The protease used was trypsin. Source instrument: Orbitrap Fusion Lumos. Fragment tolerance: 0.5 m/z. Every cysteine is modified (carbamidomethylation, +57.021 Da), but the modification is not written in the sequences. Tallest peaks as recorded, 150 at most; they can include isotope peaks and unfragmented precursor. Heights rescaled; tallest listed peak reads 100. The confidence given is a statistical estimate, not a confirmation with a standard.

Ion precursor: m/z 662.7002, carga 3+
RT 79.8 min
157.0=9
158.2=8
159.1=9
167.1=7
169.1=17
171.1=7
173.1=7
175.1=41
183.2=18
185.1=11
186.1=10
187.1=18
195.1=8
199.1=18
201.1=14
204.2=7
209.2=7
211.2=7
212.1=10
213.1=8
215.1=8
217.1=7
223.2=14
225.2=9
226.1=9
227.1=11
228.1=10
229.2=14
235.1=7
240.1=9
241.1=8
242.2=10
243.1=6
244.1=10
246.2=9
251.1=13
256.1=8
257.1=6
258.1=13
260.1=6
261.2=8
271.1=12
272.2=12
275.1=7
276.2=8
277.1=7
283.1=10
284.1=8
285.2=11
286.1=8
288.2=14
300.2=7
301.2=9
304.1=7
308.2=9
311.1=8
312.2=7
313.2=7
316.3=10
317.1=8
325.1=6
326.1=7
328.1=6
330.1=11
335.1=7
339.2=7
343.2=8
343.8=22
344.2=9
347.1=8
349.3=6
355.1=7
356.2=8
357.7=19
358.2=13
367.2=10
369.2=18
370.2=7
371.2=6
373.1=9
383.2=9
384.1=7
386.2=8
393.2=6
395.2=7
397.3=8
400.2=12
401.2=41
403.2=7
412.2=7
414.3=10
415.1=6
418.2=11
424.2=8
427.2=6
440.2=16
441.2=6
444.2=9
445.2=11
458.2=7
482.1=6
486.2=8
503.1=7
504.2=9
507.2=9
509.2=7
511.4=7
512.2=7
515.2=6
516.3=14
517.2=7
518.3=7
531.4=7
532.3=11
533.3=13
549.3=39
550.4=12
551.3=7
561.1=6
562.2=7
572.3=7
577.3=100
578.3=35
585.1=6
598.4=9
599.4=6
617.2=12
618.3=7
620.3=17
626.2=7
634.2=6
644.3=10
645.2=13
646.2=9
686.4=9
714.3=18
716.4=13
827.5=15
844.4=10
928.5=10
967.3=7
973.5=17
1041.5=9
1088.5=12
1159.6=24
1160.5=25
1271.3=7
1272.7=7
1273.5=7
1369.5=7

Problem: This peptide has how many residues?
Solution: Peptide length = 17 residues.

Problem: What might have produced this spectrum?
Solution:
1) RLIGHHIADEQVTDILR (0.99)

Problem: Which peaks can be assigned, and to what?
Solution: {"175.1": "y1", "288.2": "y2", "401.2": "y3", "516.3": "y4", "617.2": "y5", "716.4": "y6", "844.4": "y7", "973.5": "y8", "1088.5": "y9", "1159.6": "y10", "1272.7": "y11", "440.2": "b4", "577.3": "b5", "714.3": "b6", "357.7": "b6++", "827.5": "b7", "414.3": "b7++", "507.2": "b9++", "157.0": "y1-H2O", "271.1": "y2-NH3", "242.2": "a2", "549.3": "a5", "686.4": "a6", "383.2": "b3 or y3-H2O", "441.2": "b4 M+1", "517.2": "y4 M+1", "578.3": "b5 M+1"}

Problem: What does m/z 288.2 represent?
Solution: m/z 288.2 is due to y2, that is, the last 2 residues (LR), charge 1+.

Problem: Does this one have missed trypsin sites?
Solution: 1 missed, following R1.